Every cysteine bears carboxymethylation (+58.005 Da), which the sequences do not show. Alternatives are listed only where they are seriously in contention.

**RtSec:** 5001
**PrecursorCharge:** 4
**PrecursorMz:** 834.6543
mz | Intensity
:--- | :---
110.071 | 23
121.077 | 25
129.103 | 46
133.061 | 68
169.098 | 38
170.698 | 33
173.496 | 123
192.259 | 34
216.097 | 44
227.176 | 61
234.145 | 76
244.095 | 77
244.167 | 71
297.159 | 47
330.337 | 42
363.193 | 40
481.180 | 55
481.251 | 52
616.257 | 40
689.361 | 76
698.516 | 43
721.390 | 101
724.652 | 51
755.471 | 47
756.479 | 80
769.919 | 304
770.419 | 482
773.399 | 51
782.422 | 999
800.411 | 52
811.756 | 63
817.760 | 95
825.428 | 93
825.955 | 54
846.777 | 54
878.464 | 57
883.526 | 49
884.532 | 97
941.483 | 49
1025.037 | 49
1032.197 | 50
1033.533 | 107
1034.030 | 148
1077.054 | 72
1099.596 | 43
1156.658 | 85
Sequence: DQPDGSSLSPAQSPSQSQPPAASSLREPGLESK, 0.90
Calculated monoisotopic mass: 3334.5913 Da
Mass error: -1.0 ppm
Explained intensity: 41%
Backbone bonds with an ion: 8 of 32
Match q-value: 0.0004
Source protein: Myosin phosphatase Rho-interacting protein (MPRIP, Q6WCQ1)
Position in protein: 212-244
Protein's organism: Homo sapiens
Interpreted peaks: 129.10 (y1-H2O), 216.10 (a2), 234.15 (y2), 244.10 (b2), 297.16 (internal PAQ), 363.19 (y3), 689.36 (y20+++), 721.39 (y14++), 769.92 (y15++), 770.42 (y15++ isotope), 825.43 (y16-NH3++), 941.48 (y18++), 1025.04 (y20-NH3++), 1033.53 (y20++), 1034.03 (y20++ isotope), 1077.05 (y21++)

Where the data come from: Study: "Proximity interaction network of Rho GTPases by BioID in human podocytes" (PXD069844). organism=Homo sapiens. Proteins were cut into peptides with trypsin. The data come from Orbitrap Fusion.